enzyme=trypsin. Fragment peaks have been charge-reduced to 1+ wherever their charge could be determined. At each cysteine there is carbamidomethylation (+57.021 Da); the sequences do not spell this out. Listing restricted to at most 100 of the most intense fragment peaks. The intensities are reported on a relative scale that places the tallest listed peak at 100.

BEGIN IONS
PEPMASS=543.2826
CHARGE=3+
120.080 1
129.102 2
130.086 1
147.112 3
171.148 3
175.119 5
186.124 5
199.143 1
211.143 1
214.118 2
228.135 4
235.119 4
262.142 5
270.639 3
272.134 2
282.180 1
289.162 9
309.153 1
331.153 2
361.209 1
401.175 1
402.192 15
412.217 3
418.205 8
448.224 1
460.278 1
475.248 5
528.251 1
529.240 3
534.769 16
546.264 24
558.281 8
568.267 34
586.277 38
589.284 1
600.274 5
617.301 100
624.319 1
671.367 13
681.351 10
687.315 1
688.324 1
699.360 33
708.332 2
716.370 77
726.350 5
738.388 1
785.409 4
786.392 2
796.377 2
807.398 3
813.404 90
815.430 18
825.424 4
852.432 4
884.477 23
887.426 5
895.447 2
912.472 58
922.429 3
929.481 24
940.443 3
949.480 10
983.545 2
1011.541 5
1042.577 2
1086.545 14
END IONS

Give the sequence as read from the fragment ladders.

Neutral mass 1626.826 Da (precursor m/z 543.2826, 3+).

y series read C-terminus first; origin at water plus a proton (19.018):
y1 175.119: +156.101 = R
y2 289.162: +114.043 = N
y3 418.205: +129.043 = E
y4 546.264: +128.059 = Q
y5 617.301: +71.037 = A
y6 716.370: +99.069 = V
y8 929.481: +213.111 = possibly G + R, or N + V (order not shown)
Going from the last y ion to the whole peptide (MH+): 698.35 = an open gap

Start at 1.007 (a proton) and follow the b series from the N-terminus:
b(n) 402.192: +401.185 = an open gap
b(n) 586.277: +184.085 = possibly P + S (order not shown)
b(n) 699.360: +113.083 = L/I
b(n) 813.404: +114.044 = N
b(n) 912.472: +99.068 = V
b(n) 1011.541: +99.069 = V

That gives {401.185}{184.085}LNVVAQENR; these steps do not settle the rest. L stands for leucine or isoleucine, which have the same mass.

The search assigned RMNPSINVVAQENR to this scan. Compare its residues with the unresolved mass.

401.185: RMN, 401.185 by calculation
184.085: PS, 184.085 by calculation
Peptide mass: 1626.826 Da (calculated).

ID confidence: secure
Peaks accounted for: 171.148 int(VV-CO), 175.119 y1, 186.124 int(NV-CO), 199.143 int(VV), 214.118 int(NV), 228.135 int(IN), 272.134 y2-NH3, 289.162 y2, 309.153 y5++, 401.175 y3-NH3, 402.192 b3, 412.217 int(NPSI), 418.205 y3, 448.224 b8-NH3++, 528.251 y4-H2O, 529.240 y4-NH3, 546.264 y4, 558.281 a5, 568.267 b5-H2O, 586.277 b5, 600.274 y5-NH3, 617.301 y5, 671.367 a6, 681.351 b6-H2O, 699.360 b6, 716.370 y6, 785.409 a7, 796.377 b7-NH3, 813.404 b7, 884.477 a8, 895.447 b8-NH3, 912.472 b8, 929.481 y8, 983.545 a9, 1011.541 b9